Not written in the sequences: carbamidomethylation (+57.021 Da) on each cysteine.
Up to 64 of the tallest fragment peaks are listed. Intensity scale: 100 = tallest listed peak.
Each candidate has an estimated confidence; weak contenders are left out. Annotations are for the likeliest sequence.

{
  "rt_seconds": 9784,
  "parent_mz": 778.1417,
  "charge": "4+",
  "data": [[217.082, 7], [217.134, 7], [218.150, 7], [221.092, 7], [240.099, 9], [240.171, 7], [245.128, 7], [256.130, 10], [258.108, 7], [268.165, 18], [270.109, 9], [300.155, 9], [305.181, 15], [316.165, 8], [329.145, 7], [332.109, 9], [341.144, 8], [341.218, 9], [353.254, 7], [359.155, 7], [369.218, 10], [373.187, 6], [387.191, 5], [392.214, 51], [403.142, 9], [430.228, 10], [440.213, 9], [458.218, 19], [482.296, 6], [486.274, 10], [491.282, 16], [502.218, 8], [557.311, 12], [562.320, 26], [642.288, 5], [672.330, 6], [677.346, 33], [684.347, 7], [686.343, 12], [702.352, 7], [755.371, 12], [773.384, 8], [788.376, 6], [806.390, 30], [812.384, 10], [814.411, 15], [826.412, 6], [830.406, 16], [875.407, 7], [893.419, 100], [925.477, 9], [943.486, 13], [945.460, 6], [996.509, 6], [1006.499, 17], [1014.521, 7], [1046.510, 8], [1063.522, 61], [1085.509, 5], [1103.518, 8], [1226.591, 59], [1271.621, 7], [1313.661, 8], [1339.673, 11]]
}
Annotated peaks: {"y2 +AK": 218.150, "y3 +S": 305.181, "y4 +S": 392.214, "y5 +V": 491.282, "y6 +A": 562.320, "y7 +D": 677.346, "y8 +E": 806.390, "y9 +S": 893.419, "y10 +I": 1006.499, "y11 +G": 1063.522, "y12 +Y": 1226.591, "y13 +I": 1339.673, "b3 +AVE": 300.155, "b5 +GT": 458.218, "b7 +PF": 702.352, "b8 +A": 773.384, "b9 +G": 830.406, "b10 +L": 943.486, "b11 +A": 1014.521, "b13 +EQ": 1271.621, "y8-H2O": 788.376, "y9-H2O": 875.407, "y11-NH3": 1046.510, "b5-H2O": 440.213, "b8-H2O": 755.371, "b9-H2O": 812.384, "b10-H2O": 925.477, "b11-H2O": 996.509, "a5": 430.228, "internal SE": 217.082, "internal PF-CO": 217.134, "internal YG": 221.092, "internal EQ-H2O": 240.099, "internal PF": 245.128, "internal GTP": 256.130, "internal EQ": 258.108, "internal GPL": 268.165, "internal PFA": 316.165, "internal AEQ": 329.145, "internal SED": 332.109, "internal PFAG": 373.187, "internal SEDA": 403.142, "internal PFAGL": 486.274, "internal PFAGLA": 557.311}
Leading candidate: AVEGTPFAGLAEQMTGPLIYGISEDAVSSAK [0.99]
Modified residues: none
Chemical formula: C137H217N33O47S
Precursor mass error: +1.7 ppm
Intensity explained: 82%
Cleavages seen: 20 of 30
Protein: Large ribosomal subunit protein uL10 (rplJ, Q1LI18)
Taxon: Cupriavidus metallidurans
Residues the ladder does not order: A1-E3, G4-T5, P6-F7, E12-Q13, M14-L18, A30-K31

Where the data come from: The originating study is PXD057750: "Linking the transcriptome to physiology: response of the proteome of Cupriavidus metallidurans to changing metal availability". In terms of species, the sample is from Cupriavidus metallidurans CH34. The sample: medium: Tris-buffered mineral salt medium with sodium gluconate. Protein digestion was performed with trypsin. Instrument: Orbitrap Exploris 480, HCD.